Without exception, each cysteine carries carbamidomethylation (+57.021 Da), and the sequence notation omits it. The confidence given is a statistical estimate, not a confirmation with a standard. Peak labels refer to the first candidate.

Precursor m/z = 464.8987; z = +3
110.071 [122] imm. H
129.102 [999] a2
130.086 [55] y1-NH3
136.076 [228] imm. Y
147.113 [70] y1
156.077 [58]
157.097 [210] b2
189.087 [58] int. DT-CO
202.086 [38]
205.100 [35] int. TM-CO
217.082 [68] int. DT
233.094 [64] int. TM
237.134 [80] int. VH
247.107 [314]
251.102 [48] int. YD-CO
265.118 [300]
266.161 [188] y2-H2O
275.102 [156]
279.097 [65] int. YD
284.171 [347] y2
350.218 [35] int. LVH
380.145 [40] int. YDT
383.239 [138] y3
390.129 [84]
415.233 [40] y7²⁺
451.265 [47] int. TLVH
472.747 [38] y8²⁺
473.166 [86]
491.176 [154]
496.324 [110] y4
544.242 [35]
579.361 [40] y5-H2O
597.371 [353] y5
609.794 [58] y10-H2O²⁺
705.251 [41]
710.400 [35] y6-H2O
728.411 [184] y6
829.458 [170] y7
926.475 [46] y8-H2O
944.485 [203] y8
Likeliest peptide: GVEYDTMTLVHK [0.99]
Modified residues: none; Chemical formula: C61H97N15O20S; Precursor error: -0.9 ppm; Intensity explained: 77%; Protein: Tripartite motif-containing protein 16 (TRIM16, O95361); Observed mass: 1391.674 Da; Order not shown by the fragments: G1-V2, E3-Y4

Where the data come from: The sample was taken from Homo sapiens. Fragmentation was done with HCD.